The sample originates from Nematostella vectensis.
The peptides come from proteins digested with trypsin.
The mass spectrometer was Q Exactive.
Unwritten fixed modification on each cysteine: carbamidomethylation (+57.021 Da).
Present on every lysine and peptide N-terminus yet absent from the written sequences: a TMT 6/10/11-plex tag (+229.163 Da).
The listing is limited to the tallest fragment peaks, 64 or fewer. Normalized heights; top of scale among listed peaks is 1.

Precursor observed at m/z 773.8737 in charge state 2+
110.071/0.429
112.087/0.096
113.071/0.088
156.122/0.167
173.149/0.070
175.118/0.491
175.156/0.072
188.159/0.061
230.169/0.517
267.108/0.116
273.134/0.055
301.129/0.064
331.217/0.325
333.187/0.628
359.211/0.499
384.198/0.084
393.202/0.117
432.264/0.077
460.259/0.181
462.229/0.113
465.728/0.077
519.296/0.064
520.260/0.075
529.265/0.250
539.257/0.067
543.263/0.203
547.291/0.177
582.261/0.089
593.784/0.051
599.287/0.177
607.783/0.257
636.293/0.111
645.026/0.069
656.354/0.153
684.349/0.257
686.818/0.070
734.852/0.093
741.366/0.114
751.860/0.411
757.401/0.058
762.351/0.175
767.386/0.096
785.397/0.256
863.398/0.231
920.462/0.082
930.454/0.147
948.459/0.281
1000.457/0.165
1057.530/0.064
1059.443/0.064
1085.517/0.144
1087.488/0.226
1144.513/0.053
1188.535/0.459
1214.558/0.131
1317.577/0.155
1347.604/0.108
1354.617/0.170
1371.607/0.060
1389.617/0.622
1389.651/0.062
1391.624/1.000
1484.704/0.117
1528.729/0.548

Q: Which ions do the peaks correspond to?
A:
y1: 175.12
y3: 333.19
y4: 462.23
y5: 599.29
y6: 762.35
y7: 863.40
y8: 1000.46
y9: 1087.49
y10: 1188.54
b1: 359.21
b2: 460.26
b3: 547.29
b4: 684.35
b5: 785.40
b5++: 393.20
b6: 948.46
b7: 1085.52
b7++: 543.26
b8: 1214.56
b8++: 607.78
b9++: 636.29
b10++: 686.82
y5-NH3: 582.26
b5-H2O: 767.39
b5-H2O++: 384.20
b6-H2O: 930.45
b6-H2O++: 465.73
b10-H2O: 1354.62
a1: 331.22
a2: 432.26
a3: 519.30
a4: 656.35
a5: 757.40
a6: 920.46
a7: 1057.53
int HE: 267.11
int YH-CO: 273.13
int YH: 301.13
H immonium: 110.07
R-NH3 immonium: 112.09
cleaved tag: 230.17

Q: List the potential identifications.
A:
#1 ETSHTYHEGTR - 99%